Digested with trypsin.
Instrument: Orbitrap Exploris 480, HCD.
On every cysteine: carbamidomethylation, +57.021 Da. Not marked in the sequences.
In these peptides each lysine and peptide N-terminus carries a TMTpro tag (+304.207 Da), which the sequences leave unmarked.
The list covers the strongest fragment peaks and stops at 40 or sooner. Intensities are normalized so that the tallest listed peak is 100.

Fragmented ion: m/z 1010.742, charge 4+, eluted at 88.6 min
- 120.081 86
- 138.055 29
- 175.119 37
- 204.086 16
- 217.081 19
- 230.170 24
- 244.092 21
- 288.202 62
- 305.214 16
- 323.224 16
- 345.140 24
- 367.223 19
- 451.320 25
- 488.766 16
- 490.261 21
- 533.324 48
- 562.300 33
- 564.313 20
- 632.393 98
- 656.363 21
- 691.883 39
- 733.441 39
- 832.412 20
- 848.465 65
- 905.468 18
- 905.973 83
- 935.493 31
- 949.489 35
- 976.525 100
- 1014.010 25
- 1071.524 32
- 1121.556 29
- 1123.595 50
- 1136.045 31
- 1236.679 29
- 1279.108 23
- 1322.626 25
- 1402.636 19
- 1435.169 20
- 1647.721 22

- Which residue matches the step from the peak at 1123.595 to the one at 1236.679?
  The peaks are 113.084 apart, matching leucine or isoleucine (L/I) with residue mass 113.084.

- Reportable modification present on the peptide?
  No modification to report.

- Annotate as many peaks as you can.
  y1 (175.119), y4 (564.313), y9 (935.493), y11 (1121.556), y14++ (905.973), y15++ (949.489), y16++ (1014.010), y17++ (1071.524), y18++ (1136.045), y21++ (1279.108), y22++ (1322.626), y23++ (1402.636), b2 (533.324), b3 (632.393), b4 (733.441), b5 (848.465), b6 (976.525), b7 (1123.595), b8 (1236.679), int(TD) (217.081), int(DQ) (244.092), int(TDQ) (345.140), immonium F (120.081), tag ion (305.214)

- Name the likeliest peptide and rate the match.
  EVVTDQFLCSGTQEDESPCKGESGGAVFLER
Reliability: 0.98
Not ruled out: none in contention